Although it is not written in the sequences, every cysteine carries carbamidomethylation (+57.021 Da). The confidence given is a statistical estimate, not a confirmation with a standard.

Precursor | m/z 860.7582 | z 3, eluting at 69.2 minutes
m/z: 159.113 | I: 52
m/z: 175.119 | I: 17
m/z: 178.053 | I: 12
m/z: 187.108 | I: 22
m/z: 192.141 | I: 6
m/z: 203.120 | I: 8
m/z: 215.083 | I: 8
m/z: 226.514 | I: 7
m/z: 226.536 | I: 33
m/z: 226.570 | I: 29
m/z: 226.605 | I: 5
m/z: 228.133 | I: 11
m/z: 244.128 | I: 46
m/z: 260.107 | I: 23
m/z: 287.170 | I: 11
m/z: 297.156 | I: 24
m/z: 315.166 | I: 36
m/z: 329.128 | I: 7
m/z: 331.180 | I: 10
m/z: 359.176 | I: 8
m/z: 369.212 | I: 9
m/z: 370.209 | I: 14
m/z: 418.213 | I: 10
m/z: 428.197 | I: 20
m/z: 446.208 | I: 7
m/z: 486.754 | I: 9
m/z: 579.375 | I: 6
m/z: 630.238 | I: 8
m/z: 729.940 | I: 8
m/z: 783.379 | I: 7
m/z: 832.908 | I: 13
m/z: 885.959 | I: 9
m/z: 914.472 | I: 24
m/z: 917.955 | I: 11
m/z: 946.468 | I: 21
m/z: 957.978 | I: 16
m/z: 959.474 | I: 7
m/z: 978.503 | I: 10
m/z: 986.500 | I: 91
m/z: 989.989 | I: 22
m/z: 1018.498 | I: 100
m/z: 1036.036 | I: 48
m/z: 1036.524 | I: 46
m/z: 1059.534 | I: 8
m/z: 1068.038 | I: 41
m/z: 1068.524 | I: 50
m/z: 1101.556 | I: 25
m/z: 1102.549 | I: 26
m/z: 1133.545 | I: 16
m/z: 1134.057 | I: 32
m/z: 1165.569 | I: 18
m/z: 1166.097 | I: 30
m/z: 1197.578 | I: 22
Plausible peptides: {"SVGAMVGSGGIVAITEDRCM(+15.99)VEVAR": "99%"}
PTMs: oxidation on M20
Formula: C105H182N32O37S3
Precursor error: +0.8 ppm
Share of listed intensity explained: 64%
Backbone bonds with an ion: 12 of 24
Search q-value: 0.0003
Observed mass: 2579.253 Da
Residues the ladder does not order: S1-V2, G10-I11, A13-M20, V21-A24
Annotation: 175.12 y1 | 287.17 y5++ | 783.38 y13++ | 832.91 y14++ | 917.96 y16++ | 946.47 y17++ | 989.99 y18++ | 1018.50 y19++ | 1068.04 y20++ | 1133.55 y21++ | 1197.58 y23++ | 187.11 b2 | 244.13 b3 | 315.17 b4 | 446.21 b5 | 885.96 y16-CH4SO++ | 914.47 y17-CH4SO++ | 986.50 y19-CH4SO++ | 1036.04 y20-CH4SO++ | 1059.53 y20-NH3++ | 1101.56 y21-CH4SO++ | 297.16 b4-H2O | 428.20 b5-H2O | 159.11 a2 | 418.21 a5 | 228.13 int(VGA) | 260.11 int(GAM) | 359.18 int(VGAM)

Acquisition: Sample species: Fervidobacterium changbaicum. Recorded for this sample: strain: CBS-1; genome: CP026721. The proteins underwent trypsin digestion. Instrument for these spectra: Orbitrap Exploris 480.